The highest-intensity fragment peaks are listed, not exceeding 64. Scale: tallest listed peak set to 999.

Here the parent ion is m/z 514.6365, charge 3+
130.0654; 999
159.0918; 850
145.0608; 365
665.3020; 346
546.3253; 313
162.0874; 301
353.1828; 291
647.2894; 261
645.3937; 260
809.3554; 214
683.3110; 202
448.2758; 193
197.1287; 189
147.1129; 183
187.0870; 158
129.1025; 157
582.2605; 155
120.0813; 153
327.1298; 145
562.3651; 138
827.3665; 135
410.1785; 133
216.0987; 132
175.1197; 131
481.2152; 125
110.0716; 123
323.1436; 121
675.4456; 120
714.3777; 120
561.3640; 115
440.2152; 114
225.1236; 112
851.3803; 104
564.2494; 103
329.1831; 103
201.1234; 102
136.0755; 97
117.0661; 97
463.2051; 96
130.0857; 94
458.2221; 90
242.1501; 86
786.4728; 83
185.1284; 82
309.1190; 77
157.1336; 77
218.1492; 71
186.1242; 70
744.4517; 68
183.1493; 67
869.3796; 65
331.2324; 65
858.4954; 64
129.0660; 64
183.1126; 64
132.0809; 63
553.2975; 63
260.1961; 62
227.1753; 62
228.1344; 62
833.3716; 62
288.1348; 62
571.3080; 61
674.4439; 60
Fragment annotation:
- 129.10: y1-H2O
- 130.09: y1-NH3
- 147.11: y1
- 201.12: y2-NH3
- 218.15: y2
- 327.13: b3-H2O
- 331.23: y3
- 440.22: b4-H2O
- 458.22: b4
- 546.33: y5
- 553.30: b5-H2O
- 571.31: b5
- 645.39: y6
- 744.45: y7
- 858.50: y8
ID: ESQLLLNVVSQLAK, firm
Mods: none | Mass error: +3.4 ppm | Matched intensity: 19% | From protein: Mitochondrial ribonuclease P catalytic subunit (PRORP, O15091) | Taxon: Homo sapiens | Residues whose order the peaks leave open: E1-L4, S10-Q11

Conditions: The biological material was derived from Homo sapiens. Experimental condition: strain: HEK293T; material: cells; treatment: bait: NME4. Protein cleavage by trypsin. Recorded with HCD fragmentation (instrument: Q Exactive HF).